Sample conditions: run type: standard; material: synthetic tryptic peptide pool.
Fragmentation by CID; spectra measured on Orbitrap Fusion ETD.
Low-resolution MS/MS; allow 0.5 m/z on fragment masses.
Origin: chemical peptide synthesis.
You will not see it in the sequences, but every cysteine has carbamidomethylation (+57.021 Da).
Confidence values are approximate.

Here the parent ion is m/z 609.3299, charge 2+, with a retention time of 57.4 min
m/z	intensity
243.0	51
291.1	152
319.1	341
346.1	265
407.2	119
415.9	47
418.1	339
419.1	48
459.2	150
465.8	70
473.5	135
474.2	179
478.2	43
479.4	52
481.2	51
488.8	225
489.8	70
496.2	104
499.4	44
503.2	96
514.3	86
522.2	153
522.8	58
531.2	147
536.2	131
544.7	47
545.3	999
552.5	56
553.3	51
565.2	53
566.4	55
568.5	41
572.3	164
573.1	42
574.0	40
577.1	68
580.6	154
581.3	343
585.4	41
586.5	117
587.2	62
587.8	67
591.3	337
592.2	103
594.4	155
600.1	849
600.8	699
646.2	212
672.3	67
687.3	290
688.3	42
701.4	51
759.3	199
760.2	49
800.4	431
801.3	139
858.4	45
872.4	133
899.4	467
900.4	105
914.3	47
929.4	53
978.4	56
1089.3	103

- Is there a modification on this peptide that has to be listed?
  Yes. Mods: an acetaldehyde adduct on the N-terminus.

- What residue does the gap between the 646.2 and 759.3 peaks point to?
  The observed gap, 113.1, agrees with the residue mass of leucine or isoleucine (L/I), 113.1.

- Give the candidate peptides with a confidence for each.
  {"(+26.02)-YEVLDLLGNR": "85%"}

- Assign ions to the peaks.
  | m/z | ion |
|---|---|
| 600.1 | p-H2O++ |
| 899.4 | y8 |
| 800.4 | y7 |
| 319.1 | b2 |
| 418.1 | b3 |
| 687.3 | y6 |
| 346.1 | y3 |
| 646.2 | b5 |
| 759.3 | b6 |
| 572.3 | y5 |
| 291.1 | a2 |
| 459.2 | y4 |
| 531.2 | b4 |
| 801.3 | y7 isotope |
| 872.4 | b7 |
| 900.4 | y8 isotope |
| 503.2 | a4 |
| 929.4 | b8 |
| 760.2 | b6 isotope |
| 419.1 | b3 isotope |
| 573.1 | y5 isotope |
| 688.3 | y6 isotope |

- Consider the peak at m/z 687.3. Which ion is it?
  m/z 687.3: y6, the last 6 residues (DLLGNR), charge 1+.

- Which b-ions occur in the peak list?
  b2, b3, b4, b5, b6, b7 and b8.

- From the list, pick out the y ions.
  y3, y4, y5, y6, y7 and y8.